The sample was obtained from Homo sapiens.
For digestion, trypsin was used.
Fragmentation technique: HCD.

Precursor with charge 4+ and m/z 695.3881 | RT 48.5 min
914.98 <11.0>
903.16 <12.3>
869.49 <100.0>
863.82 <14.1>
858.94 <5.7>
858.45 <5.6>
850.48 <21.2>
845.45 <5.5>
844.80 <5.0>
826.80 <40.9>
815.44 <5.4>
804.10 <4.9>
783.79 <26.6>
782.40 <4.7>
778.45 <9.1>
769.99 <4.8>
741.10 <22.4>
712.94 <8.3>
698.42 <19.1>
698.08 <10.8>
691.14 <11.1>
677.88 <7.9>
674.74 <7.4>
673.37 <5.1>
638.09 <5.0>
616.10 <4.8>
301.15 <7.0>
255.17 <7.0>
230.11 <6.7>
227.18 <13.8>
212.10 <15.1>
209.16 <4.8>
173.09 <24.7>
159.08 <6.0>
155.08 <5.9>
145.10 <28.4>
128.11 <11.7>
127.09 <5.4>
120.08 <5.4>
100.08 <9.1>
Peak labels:
y23+++ 869.49
y21+++ 826.80
a2 145.10
y20+++ 783.79
b2 173.09
y19+++ 741.10
y22+++ 850.48
b3-H2O 212.10
int(LL) 227.18
y24+++ 903.16
precursor-NH3++++ 691.14
y18+++ 698.08
y12++ 712.94
b4 301.15
b3 230.11
int(TG) 159.08
b2-H2O 155.08
Hits: {"ATGAEQEAQRAQLLGLIQRVVRENK": "strong, 90%"}
Chemical formula: C117H204N40O38
Calculated monoisotopic mass: 2777.5260 Da
Mass error: -1.0 ppm
Intensity explained: 68%
Protein match: GTPase IMAP family member 4 (GIMAP4, Q9NUV9)
Protein positions: 193-217
Species: Homo sapiens
Order not fixed by the main ion series: A8-L13, L14-K25